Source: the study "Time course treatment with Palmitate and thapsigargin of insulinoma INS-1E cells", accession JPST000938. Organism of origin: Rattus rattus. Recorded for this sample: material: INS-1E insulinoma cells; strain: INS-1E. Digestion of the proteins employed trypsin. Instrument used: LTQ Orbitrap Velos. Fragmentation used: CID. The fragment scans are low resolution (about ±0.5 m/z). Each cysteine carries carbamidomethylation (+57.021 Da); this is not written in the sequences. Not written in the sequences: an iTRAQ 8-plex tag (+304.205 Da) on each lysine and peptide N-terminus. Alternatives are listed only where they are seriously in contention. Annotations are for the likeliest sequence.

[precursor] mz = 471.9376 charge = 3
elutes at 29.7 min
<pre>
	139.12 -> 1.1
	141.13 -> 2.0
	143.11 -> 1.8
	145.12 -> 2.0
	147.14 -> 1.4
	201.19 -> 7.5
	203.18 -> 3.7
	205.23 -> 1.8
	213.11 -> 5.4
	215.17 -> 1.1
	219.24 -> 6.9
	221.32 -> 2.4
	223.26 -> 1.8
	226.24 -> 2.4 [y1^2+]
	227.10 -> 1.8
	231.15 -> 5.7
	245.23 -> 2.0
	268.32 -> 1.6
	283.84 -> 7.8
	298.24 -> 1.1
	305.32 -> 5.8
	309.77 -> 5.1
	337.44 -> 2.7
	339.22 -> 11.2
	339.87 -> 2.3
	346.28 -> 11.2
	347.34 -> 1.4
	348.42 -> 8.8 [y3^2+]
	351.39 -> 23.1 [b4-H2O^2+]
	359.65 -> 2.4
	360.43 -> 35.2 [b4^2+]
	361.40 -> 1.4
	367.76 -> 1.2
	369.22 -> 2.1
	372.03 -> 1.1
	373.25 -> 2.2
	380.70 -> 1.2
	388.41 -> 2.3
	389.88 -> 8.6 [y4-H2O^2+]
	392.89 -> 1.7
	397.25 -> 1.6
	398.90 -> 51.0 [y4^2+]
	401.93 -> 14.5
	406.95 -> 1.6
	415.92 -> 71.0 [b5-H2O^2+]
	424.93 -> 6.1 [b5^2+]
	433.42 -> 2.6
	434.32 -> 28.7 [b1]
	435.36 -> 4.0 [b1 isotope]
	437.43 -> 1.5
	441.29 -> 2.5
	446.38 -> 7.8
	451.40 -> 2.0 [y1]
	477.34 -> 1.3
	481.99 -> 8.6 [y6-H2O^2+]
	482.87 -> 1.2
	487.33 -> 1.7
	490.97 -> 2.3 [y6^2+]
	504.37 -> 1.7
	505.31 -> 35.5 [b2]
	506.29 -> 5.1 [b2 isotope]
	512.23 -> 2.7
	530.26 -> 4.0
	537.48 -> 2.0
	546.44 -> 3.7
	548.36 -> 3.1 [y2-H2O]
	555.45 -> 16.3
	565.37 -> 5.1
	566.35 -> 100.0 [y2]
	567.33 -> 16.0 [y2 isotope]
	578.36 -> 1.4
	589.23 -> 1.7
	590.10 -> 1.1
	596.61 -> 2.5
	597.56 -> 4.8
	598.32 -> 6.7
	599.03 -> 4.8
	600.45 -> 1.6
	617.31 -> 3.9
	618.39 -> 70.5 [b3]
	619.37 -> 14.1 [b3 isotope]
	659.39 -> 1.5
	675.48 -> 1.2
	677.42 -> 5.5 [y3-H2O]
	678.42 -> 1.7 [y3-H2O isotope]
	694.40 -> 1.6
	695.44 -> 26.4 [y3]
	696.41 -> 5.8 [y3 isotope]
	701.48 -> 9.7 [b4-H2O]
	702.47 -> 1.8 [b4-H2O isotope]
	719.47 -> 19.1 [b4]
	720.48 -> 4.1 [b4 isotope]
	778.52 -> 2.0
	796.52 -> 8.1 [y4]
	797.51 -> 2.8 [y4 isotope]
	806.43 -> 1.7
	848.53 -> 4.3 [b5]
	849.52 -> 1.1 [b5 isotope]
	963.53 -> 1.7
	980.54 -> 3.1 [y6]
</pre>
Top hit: EALTEDK (prob. 99%)
Mods: only the fixed ones; Calculated monoisotopic mass: 1412.7972 Da; Precursor mass error: -4.4 ppm; Intensity explained: 72%; Bonds covered: 6 of 6; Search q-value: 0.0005; From protein: Ubiquitin-like modifier-activating enzyme 1 (Uba1, Q5U300); Residues: 437-443; Order not fixed by the main ion series: none